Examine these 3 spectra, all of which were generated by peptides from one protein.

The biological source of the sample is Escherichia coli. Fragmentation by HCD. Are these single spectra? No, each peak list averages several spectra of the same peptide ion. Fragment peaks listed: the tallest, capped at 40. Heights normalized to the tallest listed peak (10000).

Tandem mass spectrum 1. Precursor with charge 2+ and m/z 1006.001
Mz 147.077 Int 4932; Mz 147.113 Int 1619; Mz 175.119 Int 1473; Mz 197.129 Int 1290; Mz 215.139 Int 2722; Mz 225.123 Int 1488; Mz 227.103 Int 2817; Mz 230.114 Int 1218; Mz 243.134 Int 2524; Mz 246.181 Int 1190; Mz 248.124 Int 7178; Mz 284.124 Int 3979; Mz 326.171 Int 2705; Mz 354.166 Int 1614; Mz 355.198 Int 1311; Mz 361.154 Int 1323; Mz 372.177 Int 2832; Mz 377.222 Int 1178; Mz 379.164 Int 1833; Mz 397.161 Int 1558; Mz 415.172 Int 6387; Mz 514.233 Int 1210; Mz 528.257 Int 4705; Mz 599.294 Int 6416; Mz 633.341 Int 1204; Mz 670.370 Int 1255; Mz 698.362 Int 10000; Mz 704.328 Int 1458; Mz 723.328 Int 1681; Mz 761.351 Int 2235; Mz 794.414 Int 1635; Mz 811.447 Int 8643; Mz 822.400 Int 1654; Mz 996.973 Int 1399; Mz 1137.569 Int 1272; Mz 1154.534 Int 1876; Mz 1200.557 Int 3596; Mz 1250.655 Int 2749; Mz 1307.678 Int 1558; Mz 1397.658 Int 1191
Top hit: NYHIAVLPGDGIGPEVMTQ
Posterior probability: 0.99
Matched peaks: b6 at 698.362, b7 at 811.447, y2 at 248.124, b5 at 599.294, b3 at 415.172, y1 at 147.077, b4 at 528.257, GPE internal at 284.124, y12 at 1200.557, PE internal at 227.103, b12 at 1250.655, PEV internal at 326.171, y7 at 761.351, y3 at 379.164, b7-NH3 at 794.414, b3-H2O at 397.161, b13 at 1307.678, y6 at 704.328, y3-H2O at 361.154, b11 at 1137.569, a6 at 670.370, y2-H2O at 230.114

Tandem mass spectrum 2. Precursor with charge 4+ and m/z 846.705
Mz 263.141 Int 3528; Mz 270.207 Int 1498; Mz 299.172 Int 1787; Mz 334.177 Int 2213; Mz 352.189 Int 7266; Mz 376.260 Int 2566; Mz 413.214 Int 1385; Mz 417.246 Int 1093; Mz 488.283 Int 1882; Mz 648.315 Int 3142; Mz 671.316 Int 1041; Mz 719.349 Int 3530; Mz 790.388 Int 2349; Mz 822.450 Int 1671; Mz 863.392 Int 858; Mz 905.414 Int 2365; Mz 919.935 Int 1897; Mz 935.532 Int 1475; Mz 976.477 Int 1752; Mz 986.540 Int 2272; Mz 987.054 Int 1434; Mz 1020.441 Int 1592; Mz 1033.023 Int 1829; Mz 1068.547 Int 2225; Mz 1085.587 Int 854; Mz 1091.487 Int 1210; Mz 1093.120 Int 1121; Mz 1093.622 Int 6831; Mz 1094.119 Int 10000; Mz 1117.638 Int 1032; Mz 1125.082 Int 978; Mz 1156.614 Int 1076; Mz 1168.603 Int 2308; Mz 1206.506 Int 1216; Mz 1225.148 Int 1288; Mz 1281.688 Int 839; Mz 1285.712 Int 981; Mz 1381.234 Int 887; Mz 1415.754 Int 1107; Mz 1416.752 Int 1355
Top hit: NIANPIAQILSLALLLRYSLDADDAAC[Carbamidomethyl]AIER
Posterior probability: 0.99
Matched peaks: y6 at 719.349, y5 at 648.315, y8 at 905.414, y7 at 790.388, y21++ at 1168.603, y19++ at 1068.547, y16++ at 919.935, y4 at 488.283, y18++ at 1033.023, b3 at 299.172, y17++ at 976.477, b8 at 822.450, y9 at 1020.441, b9 at 935.532, b4 at 413.214, y22++ at 1225.148, y11 at 1206.506, y10 at 1091.487, y3 at 417.246, b11-H2O at 1117.638, y20++ at 1125.082, y25++ at 1381.234, y15++ at 863.392, y23++ at 1281.688

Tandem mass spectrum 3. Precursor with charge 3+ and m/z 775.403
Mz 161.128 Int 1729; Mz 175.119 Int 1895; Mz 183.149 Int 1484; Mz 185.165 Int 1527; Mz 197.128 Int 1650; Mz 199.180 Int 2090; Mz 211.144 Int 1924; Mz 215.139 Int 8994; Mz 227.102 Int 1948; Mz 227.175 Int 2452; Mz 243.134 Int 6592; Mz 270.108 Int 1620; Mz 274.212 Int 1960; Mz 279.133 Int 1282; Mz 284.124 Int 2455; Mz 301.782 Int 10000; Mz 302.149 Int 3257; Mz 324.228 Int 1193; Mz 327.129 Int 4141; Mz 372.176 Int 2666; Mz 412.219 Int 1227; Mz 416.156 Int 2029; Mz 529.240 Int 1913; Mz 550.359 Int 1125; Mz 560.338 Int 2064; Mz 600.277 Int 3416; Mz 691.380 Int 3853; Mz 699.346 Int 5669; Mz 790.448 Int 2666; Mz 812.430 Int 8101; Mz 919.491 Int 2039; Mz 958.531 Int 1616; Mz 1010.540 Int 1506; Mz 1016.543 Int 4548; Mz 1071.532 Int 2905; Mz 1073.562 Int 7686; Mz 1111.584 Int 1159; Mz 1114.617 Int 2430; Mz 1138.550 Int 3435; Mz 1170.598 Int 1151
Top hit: N[Deamidated]YHIAVLPGDGIGPEVMTQALK
Posterior probability: 0.99
Matched peaks: b7 at 812.430, y10 at 1073.562, b6 at 699.346, y9 at 1016.543, PGDG internal at 327.129, y6 at 691.380, b11 at 1138.550, b5 at 600.277, y7 at 790.448, GPE internal at 284.124, y5 at 560.338, y8 at 919.491, b3 at 416.156, b4 at 529.240, PGD internal at 270.108

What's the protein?
3-isopropylmalate dehydrogenase (leuB, P30125).

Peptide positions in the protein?
NYHIAVLPGDGIGPEVMTQ (4-22), NYHIAVLPGDGIGPEVMTQALK (4-25), NIANPIAQILSLALLLRYSLDADDAACAIER (294-324).

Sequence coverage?
53 of the 363 residues, or 15%.